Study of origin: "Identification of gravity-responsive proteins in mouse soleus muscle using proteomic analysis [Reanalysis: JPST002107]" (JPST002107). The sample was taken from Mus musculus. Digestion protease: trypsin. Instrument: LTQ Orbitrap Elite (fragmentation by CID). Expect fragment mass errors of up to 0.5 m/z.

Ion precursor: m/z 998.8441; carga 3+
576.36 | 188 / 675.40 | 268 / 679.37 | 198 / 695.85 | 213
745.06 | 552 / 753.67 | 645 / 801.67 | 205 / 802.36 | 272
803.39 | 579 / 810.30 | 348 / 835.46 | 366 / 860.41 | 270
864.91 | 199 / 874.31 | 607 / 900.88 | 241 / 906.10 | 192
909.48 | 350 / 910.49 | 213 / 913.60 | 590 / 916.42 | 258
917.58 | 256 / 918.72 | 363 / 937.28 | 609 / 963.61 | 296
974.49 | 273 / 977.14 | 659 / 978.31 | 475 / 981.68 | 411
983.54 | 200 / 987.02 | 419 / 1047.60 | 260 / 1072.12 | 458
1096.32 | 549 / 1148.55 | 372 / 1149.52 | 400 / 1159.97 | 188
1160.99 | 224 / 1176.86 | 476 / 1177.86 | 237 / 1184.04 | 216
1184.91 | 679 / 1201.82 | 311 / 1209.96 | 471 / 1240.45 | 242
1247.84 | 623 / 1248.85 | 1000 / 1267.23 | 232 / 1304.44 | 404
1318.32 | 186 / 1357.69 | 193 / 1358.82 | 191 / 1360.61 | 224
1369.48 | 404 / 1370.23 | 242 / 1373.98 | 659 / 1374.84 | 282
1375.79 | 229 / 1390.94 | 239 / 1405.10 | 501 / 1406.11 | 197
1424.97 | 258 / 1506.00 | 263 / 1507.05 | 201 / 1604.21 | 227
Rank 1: K(cm)ALQEAHQQALDDLQAEEDKVNTLTK (confidence 0.70)
Labelled peaks: 576.36: y5 | 675.40: y6 | 803.39: y7 | 918.72: y8 | 1047.60: y9 | 1176.86: y10 | 1247.84: y11 | 745.06: y13^2 | 860.41: y15^2 | 1148.55: y20^2 | 1248.85: y22^2 | 1369.48: y24^2 | 913.60: y24^3 | 1405.10: y25^2 | 937.28: y25^3 | 974.49: b17^2 | 1160.99: b20^2 | 1267.23: b22^2 | 1424.97: b25^2 | 1177.86: y10 M+1